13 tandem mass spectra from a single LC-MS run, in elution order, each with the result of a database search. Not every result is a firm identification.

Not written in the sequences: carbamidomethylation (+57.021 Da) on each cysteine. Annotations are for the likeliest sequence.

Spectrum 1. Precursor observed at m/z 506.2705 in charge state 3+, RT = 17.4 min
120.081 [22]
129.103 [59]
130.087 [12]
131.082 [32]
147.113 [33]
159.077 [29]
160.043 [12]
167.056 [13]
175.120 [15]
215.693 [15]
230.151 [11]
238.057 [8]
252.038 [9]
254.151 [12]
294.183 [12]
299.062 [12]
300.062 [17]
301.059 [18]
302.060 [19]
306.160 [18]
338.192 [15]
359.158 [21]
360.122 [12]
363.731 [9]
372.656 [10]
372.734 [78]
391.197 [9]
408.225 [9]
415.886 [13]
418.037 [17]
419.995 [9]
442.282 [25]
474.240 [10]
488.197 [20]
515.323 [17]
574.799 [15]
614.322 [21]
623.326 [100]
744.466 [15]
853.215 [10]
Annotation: 129.103 = y1-H2O, 130.087 = y1-NH3, 131.082 = a2, 147.113 = y1, 159.077 = b2, 254.151 = b3-H2O, 338.192 = y5++, 415.886 = y10+++, 488.197 = internal-KEDD, 574.799 = y9++, 614.322 = y10-H2O++, 623.326 = y10++
Call: ASIPTKEDDRKEK
Assignment confidence: fairly high
Competing matches: none found

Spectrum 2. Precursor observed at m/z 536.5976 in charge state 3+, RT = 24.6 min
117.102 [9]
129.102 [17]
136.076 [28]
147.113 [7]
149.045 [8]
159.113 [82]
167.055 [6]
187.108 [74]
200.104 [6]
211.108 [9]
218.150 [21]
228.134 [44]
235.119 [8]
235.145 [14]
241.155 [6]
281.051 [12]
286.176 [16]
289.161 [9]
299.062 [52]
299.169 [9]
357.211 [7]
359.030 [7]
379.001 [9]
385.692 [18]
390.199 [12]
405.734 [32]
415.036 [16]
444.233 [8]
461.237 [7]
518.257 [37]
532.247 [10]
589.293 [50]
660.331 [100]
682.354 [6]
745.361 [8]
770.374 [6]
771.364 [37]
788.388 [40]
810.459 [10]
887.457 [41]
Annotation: 136.076 = imm(Y), 289.161 = y2, 532.247 = y4, 682.354 = b7-H2O, 745.361 = y6
Call: ESAKGQVYNVQDNR
Assignment confidence: low
Competing matches: none found
Probable second peptide in the scan: SVVQAAGAGDAK/2 at m/z 537.28, with 147.113 = y1, 187.108 = b2, 218.150 = y2, 286.176 = b3, 390.199 = y4, 461.237 = y5, 518.257 = y6, 589.293 = y7, 660.331 = y8, 788.388 = y9, 887.457 = y10

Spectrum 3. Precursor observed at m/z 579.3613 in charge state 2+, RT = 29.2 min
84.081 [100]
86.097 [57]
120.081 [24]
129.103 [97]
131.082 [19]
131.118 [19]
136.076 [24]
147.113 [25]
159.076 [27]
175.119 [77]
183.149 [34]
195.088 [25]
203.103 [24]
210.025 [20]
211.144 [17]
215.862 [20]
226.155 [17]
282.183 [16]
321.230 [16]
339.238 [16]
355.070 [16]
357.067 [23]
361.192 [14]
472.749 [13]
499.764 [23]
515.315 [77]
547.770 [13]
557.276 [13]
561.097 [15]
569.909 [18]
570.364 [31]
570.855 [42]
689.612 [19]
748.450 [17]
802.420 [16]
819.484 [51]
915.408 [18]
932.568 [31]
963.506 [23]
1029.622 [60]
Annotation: 84.081 = imm(K-NH3), 86.097 = imm(L/I), 120.081 = imm(F), 175.119 = y1, 183.149 = internal-PI-CO, 211.144 = internal-PI, 226.155 = b2, 282.183 = internal-PIA, 321.230 = b3-H2O, 339.238 = b3, 515.315 = y9++, 748.450 = y6, 819.484 = y7, 932.568 = y8, 1029.622 = y9
Call: KPIAFQLGKR
Assignment confidence: high
Competing matches: none found

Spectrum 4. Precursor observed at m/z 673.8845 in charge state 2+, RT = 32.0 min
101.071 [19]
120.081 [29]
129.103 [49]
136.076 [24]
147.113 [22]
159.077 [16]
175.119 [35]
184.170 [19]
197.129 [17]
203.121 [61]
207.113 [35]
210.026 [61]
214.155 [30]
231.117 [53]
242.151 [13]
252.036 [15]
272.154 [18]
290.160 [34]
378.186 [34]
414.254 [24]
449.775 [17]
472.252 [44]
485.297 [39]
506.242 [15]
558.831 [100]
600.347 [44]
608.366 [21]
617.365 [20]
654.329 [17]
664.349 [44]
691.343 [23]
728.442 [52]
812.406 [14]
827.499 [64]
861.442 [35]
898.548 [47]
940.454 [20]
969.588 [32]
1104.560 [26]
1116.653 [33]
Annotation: 120.081 = imm(F), 175.119 = y1, 203.121 = a2, 231.117 = b2, 242.151 = internal-AGI, 378.186 = b3, 449.775 = y8++, 472.252 = y4, 485.297 = y9++, 506.242 = b5, 558.831 = y10++, 600.347 = y5, 608.366 = y11++, 728.442 = y6, 898.548 = y8, 969.588 = y9, 1116.653 = y10
Call: MVFAGIKKPAER
Assignment confidence: high
Competing matches: none found

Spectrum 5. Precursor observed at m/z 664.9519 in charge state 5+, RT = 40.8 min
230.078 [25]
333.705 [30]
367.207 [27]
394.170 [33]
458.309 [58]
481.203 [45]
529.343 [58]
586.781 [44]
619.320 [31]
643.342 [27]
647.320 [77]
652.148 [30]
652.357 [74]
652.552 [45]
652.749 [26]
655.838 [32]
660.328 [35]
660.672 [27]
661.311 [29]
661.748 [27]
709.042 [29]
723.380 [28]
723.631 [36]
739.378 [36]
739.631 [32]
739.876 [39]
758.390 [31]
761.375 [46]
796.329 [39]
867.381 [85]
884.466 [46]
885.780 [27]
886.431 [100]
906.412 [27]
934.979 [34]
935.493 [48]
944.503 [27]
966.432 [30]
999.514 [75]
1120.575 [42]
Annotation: 333.705 = y6++, 367.207 = b3, 458.309 = y4, 529.343 = y5, 652.148 = p-CH4SO^5, 709.042 = y19+++, 884.466 = y16++, 885.780 = b24+++, 934.979 = y17++
Call: KTHPSVSQAIM(+15.99)KQTGGTNYRPDLQHAALVR
Assignment confidence: low
Competing matches: none found

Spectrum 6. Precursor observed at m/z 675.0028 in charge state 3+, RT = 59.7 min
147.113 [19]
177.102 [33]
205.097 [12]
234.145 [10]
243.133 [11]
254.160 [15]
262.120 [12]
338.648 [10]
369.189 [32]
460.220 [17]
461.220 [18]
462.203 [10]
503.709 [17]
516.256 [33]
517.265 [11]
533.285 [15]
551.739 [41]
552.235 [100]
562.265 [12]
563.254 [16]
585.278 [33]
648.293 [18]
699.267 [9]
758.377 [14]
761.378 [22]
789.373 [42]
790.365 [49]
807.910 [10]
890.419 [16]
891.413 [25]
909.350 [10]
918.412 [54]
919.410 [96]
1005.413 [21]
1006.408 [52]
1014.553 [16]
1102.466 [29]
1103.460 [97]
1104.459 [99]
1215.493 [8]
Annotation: 147.113 = y1, 177.102 = a2, 205.097 = b2, 234.145 = y2, 262.120 = b3, 758.377 = y14++, 807.910 = y15++, 1014.553 = y10
Call: GFGFVSYNHPAEAEVAISK
Assignment confidence: fairly high
Competing matches: none found

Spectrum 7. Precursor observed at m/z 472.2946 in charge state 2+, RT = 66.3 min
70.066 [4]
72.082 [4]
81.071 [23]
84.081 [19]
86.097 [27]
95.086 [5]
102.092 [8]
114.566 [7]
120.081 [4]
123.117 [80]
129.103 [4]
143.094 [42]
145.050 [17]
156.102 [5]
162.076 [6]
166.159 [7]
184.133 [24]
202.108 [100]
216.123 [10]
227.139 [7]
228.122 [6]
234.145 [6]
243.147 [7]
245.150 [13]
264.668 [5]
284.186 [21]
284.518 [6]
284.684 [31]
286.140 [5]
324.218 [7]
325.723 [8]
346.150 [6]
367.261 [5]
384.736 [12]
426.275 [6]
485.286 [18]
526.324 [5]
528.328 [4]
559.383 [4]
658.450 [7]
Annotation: 72.082 = imm(V), 84.081 = imm(K-NH3), 86.097 = imm(L/I), 129.103 = y1-H2O, 234.145 = y2, 286.140 = b3, 559.383 = y5, 658.450 = y6
Call: DGIVLLVSK
Assignment confidence: fairly high
Competing matches: none found

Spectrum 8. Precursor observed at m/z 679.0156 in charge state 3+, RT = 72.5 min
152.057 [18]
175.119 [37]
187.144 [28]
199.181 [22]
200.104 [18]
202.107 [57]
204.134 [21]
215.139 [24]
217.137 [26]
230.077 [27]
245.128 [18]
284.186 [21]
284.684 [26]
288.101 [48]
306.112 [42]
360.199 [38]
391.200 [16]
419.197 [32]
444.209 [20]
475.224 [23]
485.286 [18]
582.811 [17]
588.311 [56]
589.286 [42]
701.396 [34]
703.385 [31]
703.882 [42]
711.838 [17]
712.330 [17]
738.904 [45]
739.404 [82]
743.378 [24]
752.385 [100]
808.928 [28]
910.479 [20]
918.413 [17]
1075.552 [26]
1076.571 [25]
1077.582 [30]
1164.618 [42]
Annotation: 204.134 = y2, 288.101 = b3-H2O, 306.112 = b3, 391.200 = a4, 419.197 = b4, 743.378 = y14-H2O++, 752.385 = y14++, 808.928 = y15++, 1075.552 = y10
Call: SSMIIPSMIGHTISVYNGK
Assignment confidence: fairly high
Competing matches: none found

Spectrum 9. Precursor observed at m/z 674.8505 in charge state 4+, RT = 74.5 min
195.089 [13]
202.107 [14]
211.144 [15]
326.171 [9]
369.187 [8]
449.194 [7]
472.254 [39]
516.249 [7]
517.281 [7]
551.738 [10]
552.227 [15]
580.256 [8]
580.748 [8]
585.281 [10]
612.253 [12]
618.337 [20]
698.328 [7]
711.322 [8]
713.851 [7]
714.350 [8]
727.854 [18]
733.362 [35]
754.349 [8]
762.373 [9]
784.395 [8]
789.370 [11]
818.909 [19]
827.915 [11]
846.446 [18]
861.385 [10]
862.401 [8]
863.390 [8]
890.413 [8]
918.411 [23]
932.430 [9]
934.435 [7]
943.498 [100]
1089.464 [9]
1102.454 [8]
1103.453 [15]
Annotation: 195.089 = b2, 211.144 = internal-PL, 326.171 = internal-PLD, 472.254 = y8++, 516.249 = internal-LDTW, 618.337 = y5, 727.854 = b13++, 733.362 = y6, 784.395 = b14++, 818.909 = b15-H2O++, 827.915 = b15++, 846.446 = y7, 943.498 = y8
Call: GHATSDRKDEFPLISVPLDTWVGR
Assignment confidence: fairly high
Competing matches: none found

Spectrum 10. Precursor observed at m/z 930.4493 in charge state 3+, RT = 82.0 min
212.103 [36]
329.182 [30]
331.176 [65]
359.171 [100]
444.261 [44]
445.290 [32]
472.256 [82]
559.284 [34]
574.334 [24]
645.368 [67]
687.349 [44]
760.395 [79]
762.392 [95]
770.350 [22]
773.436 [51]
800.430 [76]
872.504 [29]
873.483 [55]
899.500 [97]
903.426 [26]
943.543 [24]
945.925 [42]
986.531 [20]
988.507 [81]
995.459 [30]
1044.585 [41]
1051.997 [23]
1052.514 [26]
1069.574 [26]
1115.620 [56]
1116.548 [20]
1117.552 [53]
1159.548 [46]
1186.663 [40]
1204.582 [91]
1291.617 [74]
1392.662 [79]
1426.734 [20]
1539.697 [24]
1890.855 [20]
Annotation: 212.103 = b3, 329.182 = internal-ISQ, 331.176 = a4, 359.171 = b4, 444.261 = a5, 445.290 = y4, 472.256 = b5, 559.284 = b6, 574.334 = y5, 645.368 = y6, 687.349 = b7, 760.395 = y7, 770.350 = y14++, 800.430 = b8, 873.483 = y8, 899.500 = b9, 945.925 = y17++, 986.531 = b10, 988.507 = y9, 995.459 = y18++, 1051.997 = y19++, 1069.574 = b11-H2O, 1117.552 = y10, 1159.548 = y21++, 1204.582 = y11, 1291.617 = y12, 1392.662 = y13, 1539.697 = y14, 1890.855 = y17
Call: PGGFISQLVSTYM(+15.99)TSSEDLDAEAAKR
Assignment confidence: high
Competing matches: none found

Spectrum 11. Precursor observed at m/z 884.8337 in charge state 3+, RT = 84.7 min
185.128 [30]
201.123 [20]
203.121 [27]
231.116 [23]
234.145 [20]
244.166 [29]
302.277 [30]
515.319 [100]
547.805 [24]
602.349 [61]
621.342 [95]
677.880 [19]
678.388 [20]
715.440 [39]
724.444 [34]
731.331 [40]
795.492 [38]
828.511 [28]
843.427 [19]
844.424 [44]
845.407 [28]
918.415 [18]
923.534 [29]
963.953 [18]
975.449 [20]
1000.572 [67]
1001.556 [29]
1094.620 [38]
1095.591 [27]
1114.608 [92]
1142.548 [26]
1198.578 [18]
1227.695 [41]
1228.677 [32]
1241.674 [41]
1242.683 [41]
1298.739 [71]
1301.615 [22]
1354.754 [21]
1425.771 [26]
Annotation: 185.128 = internal-IA, 201.123 = y4-NH3++, 234.145 = y2, 515.319 = y5, 547.805 = b10++, 602.349 = y6, 621.342 = b11++, 677.880 = b12++, 678.388 = b12++ isotope, 715.440 = y7, 724.444 = b6, 795.492 = b7, 828.511 = y8, 923.534 = b8, 1000.572 = y10, 1094.620 = b10, 1114.608 = y11, 1227.695 = y12, 1241.674 = b11, 1242.683 = b11 isotope, 1298.739 = y13, 1354.754 = b12, 1425.771 = b13
Call: LRLQNVAQGNFIALNGDILSPLASK
Assignment confidence: high
Competing matches: none found

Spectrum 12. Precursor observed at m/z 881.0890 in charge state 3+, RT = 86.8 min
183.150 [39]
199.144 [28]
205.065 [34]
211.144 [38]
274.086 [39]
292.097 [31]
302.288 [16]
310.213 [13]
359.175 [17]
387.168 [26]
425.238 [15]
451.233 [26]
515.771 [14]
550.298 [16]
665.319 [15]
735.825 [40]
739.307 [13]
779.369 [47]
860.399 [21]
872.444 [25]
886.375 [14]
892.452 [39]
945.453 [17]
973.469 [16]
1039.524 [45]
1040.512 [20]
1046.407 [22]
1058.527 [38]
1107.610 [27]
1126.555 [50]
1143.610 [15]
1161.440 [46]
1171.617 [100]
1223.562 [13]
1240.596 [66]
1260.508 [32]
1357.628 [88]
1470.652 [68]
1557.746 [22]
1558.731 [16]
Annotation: 199.144 = b2, 310.213 = internal-PLV, 425.238 = internal-PLVD, 735.825 = y12++, 739.307 = y6, 886.375 = y7, 945.453 = b8, 1040.512 = b9-H2O, 1046.407 = y8, 1058.527 = b9, 1107.610 = b10-CH4SO, 1161.440 = y9, 1171.617 = b10, 1260.508 = y10, 1470.652 = y12
Call: VVVDNM(+15.99)RDLIPLVDCFTECMAK
Assignment confidence: fairly high
Competing matches: none found

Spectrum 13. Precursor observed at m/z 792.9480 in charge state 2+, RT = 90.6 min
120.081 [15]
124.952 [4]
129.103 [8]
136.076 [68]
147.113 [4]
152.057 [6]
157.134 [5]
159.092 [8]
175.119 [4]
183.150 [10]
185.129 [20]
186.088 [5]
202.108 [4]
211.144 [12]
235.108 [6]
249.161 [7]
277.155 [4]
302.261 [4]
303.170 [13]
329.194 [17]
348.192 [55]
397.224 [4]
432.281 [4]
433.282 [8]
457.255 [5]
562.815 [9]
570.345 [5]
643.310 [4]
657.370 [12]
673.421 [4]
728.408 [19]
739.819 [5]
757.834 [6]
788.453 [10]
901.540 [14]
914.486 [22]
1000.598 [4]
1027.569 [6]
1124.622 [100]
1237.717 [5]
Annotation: 136.076 = imm(Y), 157.134 = a2, 159.092 = imm(W), 175.119 = y1, 183.150 = internal-LP-CO, 185.129 = b2, 211.144 = internal-LP, 235.108 = internal-AY, 249.161 = internal-YL-CO, 277.155 = internal-YL, 329.194 = y3, 348.192 = b3, 397.224 = internal-PLW, 457.255 = y4, 562.815 = y10++, 657.370 = y6, 728.408 = y7, 914.486 = y8, 1027.569 = y9, 1124.622 = y10, 1237.717 = y11
Call: LAYLPLWASLQPGR
Assignment confidence: high
Competing matches: none found

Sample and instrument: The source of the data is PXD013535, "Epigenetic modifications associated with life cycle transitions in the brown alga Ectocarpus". The sample under study is from Ectocarpus siliculosus. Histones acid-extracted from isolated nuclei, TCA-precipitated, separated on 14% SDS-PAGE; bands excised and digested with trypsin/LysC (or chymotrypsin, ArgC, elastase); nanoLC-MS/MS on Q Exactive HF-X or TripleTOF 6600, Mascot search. Proteolysis: trypsin. Instrument: Q Exactive HF-X (fragmentation by HCD).